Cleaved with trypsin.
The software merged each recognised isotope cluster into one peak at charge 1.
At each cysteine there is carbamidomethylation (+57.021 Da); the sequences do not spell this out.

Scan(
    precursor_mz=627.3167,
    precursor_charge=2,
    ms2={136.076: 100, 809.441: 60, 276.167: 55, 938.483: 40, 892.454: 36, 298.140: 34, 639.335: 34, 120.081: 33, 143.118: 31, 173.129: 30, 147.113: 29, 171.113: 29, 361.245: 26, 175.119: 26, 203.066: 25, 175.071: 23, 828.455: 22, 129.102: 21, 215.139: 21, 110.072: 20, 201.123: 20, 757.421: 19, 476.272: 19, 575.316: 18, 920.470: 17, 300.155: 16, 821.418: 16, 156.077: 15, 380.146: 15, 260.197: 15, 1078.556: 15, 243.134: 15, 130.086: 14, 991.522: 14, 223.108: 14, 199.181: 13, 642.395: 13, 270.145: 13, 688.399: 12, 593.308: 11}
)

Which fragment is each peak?
y1 = 147.113 | y2 = 260.197 | y3 = 361.245 | y4 = 476.272 | y5 = 639.335 | y7 = 809.441 | y8 = 938.483 | b2 = 203.066 | y1-H2O = 129.102 | y1-NH3 = 130.086 | y8-H2O = 920.470 | b3-H2O = 298.140 | a2 = 175.071 | int(GI-CO) = 143.118 | int(GI) = 171.113 | int(SI-CO) = 173.129 | int(SI) = 201.123 | int(TL) = 215.139 | int(IE) = 243.134 | int(IEG) = 300.155 | int(YDT) = 380.146 | imm(Y) = 136.076

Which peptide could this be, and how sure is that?
  DSIEGIYDTLK - 0.99